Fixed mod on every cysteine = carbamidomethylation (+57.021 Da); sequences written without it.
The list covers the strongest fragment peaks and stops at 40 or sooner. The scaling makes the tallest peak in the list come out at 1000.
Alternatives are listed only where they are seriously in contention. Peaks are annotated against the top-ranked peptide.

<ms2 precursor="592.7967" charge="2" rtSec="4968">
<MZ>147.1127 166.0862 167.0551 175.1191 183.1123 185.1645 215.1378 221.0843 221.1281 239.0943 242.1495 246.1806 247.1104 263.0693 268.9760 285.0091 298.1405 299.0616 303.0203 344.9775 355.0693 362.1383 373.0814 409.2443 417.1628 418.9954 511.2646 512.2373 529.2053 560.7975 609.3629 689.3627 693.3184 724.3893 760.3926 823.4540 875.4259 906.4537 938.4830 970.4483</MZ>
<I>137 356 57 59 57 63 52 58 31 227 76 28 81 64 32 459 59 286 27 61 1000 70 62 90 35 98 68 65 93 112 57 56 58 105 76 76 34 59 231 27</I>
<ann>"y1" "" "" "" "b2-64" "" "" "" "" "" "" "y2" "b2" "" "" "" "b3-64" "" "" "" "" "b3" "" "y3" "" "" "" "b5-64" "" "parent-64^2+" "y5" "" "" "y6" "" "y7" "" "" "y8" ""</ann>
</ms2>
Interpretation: VM(+15.99)DVDSLYVK
How sure: 99%
Modified residues: oxidation on M2 | Molecular formula: C52H85N11O18S | Calculated mass: 1183.5795 Da | Precursor mass error: -0.5 ppm | Matched intensity: 25% | Protein: Large ribosomal subunit protein uL22 (rplV, Q6MJ19) | Protein positions: 63-72 | Organism: Bdellovibrio bacteriovorus | Neutral mass: 1183.579 Da | Order not fixed by the main ion series: V1-M2, S6-L7

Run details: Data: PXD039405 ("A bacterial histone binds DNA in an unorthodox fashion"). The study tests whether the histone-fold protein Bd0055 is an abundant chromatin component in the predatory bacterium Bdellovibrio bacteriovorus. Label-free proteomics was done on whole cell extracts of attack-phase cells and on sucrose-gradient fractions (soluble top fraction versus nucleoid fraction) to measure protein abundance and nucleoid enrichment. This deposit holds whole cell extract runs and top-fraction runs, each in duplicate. Recorded for this sample: organism: Bdellovibrio bacteriovorus; material: cells; extract: whole cell extract; method: Q Exactive, HCD, 120 min gradient. The proteins underwent trypsin digestion. Fragmentation by HCD.